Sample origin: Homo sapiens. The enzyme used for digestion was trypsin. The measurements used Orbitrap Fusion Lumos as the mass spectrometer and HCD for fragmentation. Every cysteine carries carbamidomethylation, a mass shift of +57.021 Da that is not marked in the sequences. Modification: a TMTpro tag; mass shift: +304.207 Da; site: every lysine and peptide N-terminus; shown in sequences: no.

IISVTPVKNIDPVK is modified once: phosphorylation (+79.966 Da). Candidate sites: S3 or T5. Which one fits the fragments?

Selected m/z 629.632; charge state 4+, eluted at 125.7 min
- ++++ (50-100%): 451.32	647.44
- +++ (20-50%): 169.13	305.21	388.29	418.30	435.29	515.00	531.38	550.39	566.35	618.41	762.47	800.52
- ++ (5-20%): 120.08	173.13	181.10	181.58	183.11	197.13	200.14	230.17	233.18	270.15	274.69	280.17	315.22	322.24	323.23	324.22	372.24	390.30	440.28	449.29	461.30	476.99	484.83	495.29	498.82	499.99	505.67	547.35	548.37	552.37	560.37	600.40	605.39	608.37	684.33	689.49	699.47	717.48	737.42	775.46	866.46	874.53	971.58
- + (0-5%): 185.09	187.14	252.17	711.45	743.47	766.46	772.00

The modified residue is T5: IISVT[Phospho]PVKNIDPVK. Ion(s) b3 at 618.41 and b4 at 717.48: match for T5, no match for S3.

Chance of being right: 99%
What each peak is: 451.32: y1, 647.44: y3, 418.30: b1, 618.41: b3, 800.52: b5-H3PO4, 531.38: b2, 305.21: whole tag, 169.13: int PV-CO, 550.39: y2, 762.47: y4, 324.22: y3++, 775.46: int KNID, 600.40: b3-H2O, 717.48: b4, 390.30: a1, 699.47: b4-H2O, 547.35: int KN, 971.58: y6-H2O, 197.13: int PV, 689.49: a4, 711.45: y7++, 772.00: b9-H3PO4++, 743.47: int PVKN